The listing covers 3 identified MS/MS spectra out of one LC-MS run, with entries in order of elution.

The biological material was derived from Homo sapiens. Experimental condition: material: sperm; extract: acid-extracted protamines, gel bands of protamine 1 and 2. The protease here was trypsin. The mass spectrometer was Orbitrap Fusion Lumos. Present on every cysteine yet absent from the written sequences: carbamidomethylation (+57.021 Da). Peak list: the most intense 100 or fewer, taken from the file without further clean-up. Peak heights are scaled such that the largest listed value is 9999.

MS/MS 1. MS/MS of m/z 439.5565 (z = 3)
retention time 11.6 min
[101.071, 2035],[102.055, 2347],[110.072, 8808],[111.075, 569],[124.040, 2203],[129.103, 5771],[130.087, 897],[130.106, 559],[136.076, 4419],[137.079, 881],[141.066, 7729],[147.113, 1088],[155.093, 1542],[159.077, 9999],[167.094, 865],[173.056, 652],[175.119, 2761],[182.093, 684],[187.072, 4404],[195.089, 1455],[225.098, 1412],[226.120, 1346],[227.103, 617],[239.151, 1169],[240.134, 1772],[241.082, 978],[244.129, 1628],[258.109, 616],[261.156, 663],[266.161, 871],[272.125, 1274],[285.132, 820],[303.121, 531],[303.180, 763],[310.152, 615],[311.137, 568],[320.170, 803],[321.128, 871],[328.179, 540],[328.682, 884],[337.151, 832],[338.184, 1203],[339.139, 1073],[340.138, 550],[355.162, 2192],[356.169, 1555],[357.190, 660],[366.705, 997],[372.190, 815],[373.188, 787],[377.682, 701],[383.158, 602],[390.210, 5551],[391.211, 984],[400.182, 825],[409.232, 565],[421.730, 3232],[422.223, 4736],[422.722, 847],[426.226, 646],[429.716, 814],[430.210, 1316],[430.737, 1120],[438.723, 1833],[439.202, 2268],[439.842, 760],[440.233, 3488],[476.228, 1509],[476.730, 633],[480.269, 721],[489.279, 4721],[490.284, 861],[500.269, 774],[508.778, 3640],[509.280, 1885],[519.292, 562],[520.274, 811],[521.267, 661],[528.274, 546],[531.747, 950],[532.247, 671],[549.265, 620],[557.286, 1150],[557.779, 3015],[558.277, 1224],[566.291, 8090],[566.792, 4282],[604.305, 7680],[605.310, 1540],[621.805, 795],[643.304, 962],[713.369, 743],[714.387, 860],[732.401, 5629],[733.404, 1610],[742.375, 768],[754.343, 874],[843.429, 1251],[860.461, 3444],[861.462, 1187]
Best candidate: GENGVQKDVSQR [99%]
Protein: Semenogelin-1 (SEMG1, P04279) | Cleavage: one end was not made by the enzyme
Assigned peaks: y1+ = 175.119, y2+ = 303.180, y3+ = 390.210, y4+ = 489.279, y5+ = 604.305, y6+ = 732.401, y6++ = 366.705, y7+ = 860.461, y7++ = 430.737, y8++ = 480.269, y9++ = 508.778, b2+ = 187.072, y3-NH3+ = 373.188, y6-H2O+ = 714.387, y7-NH3+ = 843.429, y7-H2O++ = 421.730, y7-NH3++ = 422.223, y9-NH3++ = 500.269, y10-NH3++ = 557.286, y11-NH3++ = 621.805, a2+ = 159.077, int(KD) = 244.129, int(QKD) = 372.190, int(ENGV) = 400.182, immonium Q = 101.071, immonium E = 102.055, y3+ isotope = 391.211, y7-NH3++ isotope = 422.722, y4+ isotope = 490.284, y9++ isotope = 509.280, y5+ isotope = 605.310, y6+ isotope = 733.404, y7+ isotope = 861.462

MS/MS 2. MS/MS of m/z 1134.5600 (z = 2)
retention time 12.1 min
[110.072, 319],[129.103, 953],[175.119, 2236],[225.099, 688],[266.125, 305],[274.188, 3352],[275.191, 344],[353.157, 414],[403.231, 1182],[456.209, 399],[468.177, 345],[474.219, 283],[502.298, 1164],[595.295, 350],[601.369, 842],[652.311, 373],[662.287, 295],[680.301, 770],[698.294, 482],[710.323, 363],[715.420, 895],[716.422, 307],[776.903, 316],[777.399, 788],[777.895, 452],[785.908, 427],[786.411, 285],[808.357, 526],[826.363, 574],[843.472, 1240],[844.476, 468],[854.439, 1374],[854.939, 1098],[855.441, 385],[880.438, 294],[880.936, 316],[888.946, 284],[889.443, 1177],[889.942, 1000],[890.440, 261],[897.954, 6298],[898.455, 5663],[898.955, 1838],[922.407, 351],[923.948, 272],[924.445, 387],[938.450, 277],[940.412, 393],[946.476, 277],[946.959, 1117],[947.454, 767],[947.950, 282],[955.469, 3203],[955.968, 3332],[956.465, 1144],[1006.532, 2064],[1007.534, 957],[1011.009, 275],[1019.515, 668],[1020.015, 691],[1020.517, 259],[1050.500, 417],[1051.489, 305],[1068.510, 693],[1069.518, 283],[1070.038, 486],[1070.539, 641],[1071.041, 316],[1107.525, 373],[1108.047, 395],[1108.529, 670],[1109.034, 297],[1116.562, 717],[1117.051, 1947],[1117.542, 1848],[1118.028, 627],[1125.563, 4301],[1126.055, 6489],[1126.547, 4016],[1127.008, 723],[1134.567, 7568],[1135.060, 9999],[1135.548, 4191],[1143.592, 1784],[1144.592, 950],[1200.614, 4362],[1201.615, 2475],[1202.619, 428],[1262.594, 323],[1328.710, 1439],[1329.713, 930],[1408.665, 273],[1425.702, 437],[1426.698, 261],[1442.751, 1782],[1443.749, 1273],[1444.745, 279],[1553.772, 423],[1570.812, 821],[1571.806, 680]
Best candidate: ETKN[Deamidated]SHQNKGHYQNVVEVR [99%]
Protein: Semenogelin-1 (SEMG1, P04279)
Assigned peaks: y1+ = 175.119, y2+ = 274.188, y3+ = 403.231, y4+ = 502.298, y5+ = 601.369, y7+ = 843.472, y8+ = 1006.532, y9+ = 1143.592, y10+ = 1200.614, y11+ = 1328.710, y12+ = 1442.751, y13+ = 1570.812, y13++ = 785.908, y14++ = 854.439, y15++ = 897.954, y16++ = 955.469, y17++ = 1019.515, y18++ = 1070.038, b4+ = 474.219, b7+ = 826.363, b8+ = 940.412, b9+ = 1068.510, b11+ = 1262.594, y13-NH3+ = 1553.772, y13-H2O++ = 776.903, y13-NH3++ = 777.399, y15-H2O++ = 888.946, y15-NH3++ = 889.443, y16-NH3++ = 946.959, y17-NH3++ = 1011.009, b4-H2O+ = 456.209, b6-H2O+ = 680.301, b7-H2O+ = 808.357, b8-H2O+ = 922.407, b9-H2O+ = 1050.500, b9-NH3+ = 1051.489, b10-H2O+ = 1107.525, b16-H2O++ = 924.445, precursor-H2O++ = 1125.563, precursor-NH3++ = 1126.055, precursor++ = 1134.567, int(SH) = 225.099, int(HQ) = 266.125, int(SHQ) = 353.157, immonium H = 110.072, y2+ isotope = 275.191, y13-NH3++ isotope = 777.895, y13++ isotope = 786.411, y7+ isotope = 844.476, y14++ isotope = 854.939, y14++ 2nd isotope = 855.441, y15-NH3++ isotope = 889.942, y15-NH3++ 2nd isotope = 890.440, y15++ isotope = 898.455, y15++ 2nd isotope = 898.955, y16-NH3++ isotope = 947.454, y16-NH3++ 2nd isotope = 947.950, y16++ isotope = 955.968, y16++ 2nd isotope = 956.465, y8+ isotope = 1007.534, y17++ isotope = 1020.015, y17++ 2nd isotope = 1020.517, b9+ isotope = 1069.518, y18++ isotope = 1070.539, y18++ 2nd isotope = 1071.041, precursor-NH3++ isotope = 1126.547, precursor++ isotope = 1135.060, y9+ isotope = 1144.592, y10+ isotope = 1201.615, y10+ 2nd isotope = 1202.619, y11+ isotope = 1329.713, y12+ isotope = 1443.749, y12+ 2nd isotope = 1444.745, y13+ isotope = 1571.806

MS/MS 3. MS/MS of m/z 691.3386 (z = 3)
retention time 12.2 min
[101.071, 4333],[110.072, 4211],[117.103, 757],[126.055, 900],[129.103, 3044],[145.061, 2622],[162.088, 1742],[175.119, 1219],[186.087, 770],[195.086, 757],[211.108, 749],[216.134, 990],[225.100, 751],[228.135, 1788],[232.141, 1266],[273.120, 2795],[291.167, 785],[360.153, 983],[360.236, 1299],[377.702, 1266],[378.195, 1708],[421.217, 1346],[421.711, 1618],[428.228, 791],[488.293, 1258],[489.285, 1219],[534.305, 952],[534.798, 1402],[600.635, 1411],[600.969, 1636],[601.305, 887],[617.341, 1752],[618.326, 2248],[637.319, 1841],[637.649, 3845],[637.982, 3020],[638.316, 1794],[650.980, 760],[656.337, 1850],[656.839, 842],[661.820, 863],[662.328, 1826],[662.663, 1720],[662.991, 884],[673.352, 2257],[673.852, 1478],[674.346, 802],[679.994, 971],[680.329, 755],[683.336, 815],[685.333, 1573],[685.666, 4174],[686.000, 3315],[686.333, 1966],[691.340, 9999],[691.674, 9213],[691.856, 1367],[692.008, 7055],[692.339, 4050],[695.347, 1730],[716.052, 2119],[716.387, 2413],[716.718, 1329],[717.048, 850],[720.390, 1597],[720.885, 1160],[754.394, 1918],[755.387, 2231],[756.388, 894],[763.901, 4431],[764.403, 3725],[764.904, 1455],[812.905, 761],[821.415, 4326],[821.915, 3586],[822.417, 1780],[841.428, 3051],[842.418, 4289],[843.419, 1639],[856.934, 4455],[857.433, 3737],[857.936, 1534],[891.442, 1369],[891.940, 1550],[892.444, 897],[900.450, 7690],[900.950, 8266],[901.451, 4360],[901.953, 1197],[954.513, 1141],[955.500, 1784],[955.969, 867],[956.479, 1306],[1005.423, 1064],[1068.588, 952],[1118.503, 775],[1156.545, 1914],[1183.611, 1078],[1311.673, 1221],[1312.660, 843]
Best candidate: SGQSADSKQDLLSHEQ[Deamidated]KGR [85%] / other [15%]
Protein: Semenogelin-2 (SEMG2, Q02383)
Assigned peaks: y1+ = 175.119, y2+ = 232.141, y3+ = 360.236, y4+ = 489.285, y5+ = 618.326, y6+ = 755.387, y6++ = 378.195, y7+ = 842.418, y7++ = 421.711, y8+ = 955.500, y9+ = 1068.588, y9++ = 534.798, y10+ = 1183.611, y11+ = 1311.673, y11++ = 656.337, y12++ = 720.390, y13++ = 763.901, y14++ = 821.415, y15++ = 856.934, y16++ = 900.450, y16+++ = 600.635, y18+++ = 662.328, b2+ = 145.061, b3+ = 273.120, b4+ = 360.153, y14-NH3++ = 812.905, y16-H2O++ = 891.442, y17-NH3++ = 955.969, precursor-H2O+++ = 685.333, precursor-NH3+++ = 685.666, precursor+++ = 691.340, int(GQ) = 186.087, int(SK) = 216.134, int(SH) = 225.100, immonium Q = 101.071, immonium H = 110.072, y16+++ isotope = 600.969, y16+++ 2nd isotope = 601.305, y11++ isotope = 656.839, y18+++ isotope = 662.663, y18+++ 2nd isotope = 662.991, precursor-NH3+++ isotope = 686.000, precursor-NH3+++ 2nd isotope = 686.333, precursor+++ isotope = 691.674, precursor+++ 2nd isotope = 692.008, precursor+++ 3rd isotope = 692.339, y12++ isotope = 720.885, y6+ isotope = 756.388, y13++ isotope = 764.403, y13++ 2nd isotope = 764.904, y14++ isotope = 821.915, y14++ 2nd isotope = 822.417, y7+ isotope = 843.419, y15++ isotope = 857.433, y15++ 2nd isotope = 857.936, y16-H2O++ isotope = 891.940, y16-H2O++ 2nd isotope = 892.444, y16++ isotope = 900.950, y16++ 2nd isotope = 901.451, y16++ 3rd isotope = 901.953